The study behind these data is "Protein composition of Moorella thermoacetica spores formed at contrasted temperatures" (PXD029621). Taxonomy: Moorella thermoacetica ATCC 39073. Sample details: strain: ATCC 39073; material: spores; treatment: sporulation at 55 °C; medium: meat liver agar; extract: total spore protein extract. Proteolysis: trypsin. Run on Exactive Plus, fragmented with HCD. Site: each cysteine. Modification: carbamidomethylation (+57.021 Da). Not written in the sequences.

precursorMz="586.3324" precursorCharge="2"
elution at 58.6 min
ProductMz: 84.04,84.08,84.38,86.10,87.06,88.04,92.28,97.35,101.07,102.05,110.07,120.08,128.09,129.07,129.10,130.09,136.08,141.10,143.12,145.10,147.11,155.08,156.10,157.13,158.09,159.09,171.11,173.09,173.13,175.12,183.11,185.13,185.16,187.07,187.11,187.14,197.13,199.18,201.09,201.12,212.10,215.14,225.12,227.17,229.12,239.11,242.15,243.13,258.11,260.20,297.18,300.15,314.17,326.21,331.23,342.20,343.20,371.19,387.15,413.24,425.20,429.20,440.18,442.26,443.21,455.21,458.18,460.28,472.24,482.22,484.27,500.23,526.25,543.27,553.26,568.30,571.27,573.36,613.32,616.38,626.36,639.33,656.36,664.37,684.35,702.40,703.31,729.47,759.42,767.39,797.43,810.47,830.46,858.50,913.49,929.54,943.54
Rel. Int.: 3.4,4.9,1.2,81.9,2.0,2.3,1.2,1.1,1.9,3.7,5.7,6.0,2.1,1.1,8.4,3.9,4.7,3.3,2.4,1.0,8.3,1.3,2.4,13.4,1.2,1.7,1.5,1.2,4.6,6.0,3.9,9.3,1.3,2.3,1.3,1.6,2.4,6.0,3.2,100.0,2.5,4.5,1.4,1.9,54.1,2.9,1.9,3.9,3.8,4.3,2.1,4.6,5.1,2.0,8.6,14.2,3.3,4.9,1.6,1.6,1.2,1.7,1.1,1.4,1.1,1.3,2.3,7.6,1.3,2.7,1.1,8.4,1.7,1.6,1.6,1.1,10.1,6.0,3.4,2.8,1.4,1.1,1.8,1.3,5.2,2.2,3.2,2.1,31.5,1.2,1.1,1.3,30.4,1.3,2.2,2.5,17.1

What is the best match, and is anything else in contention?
{"DILAGEIEAIK": "99%"}

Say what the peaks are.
{"imm. E-H2O": 84.04, "imm. K-NH3": 84.08, "imm. L/I": 86.10, "a1": 88.04, "int. AG-CO": 101.07, "imm. E": 102.05, "int. AG": 129.07, "y1-H2O": 129.10, "y1-NH3": 130.09, "y1": 147.11, "int. LA-CO": 157.13, "int. EA-CO": 173.09, "int. LA": 185.13, "int. GE": 187.07, "int. IL-CO": 199.18, "int. EA": 201.09, "a2": 201.12, "int. EI-CO": 215.14, "int. EI-H2O": 225.12, "int. IL": 227.17, "b2": 229.12, "int. LAG": 242.15, "int. EI": 243.13, "int. AGE": 258.11, "y2": 260.20, "int. GEI": 300.15, "int. IEA": 314.17, "y3": 331.23, "b3": 342.20, "int. LAGE": 371.19, "b4": 413.24, "int. GEIE": 429.20, "y4-H2O": 442.26, "int. EIEA": 443.21, "y4": 460.28, "y5": 573.36, "y6": 702.40, "y7": 759.42, "y8": 830.46, "y9": 943.54}

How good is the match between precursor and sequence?
Error +0.5 ppm vs. calculated m/z 586.3321.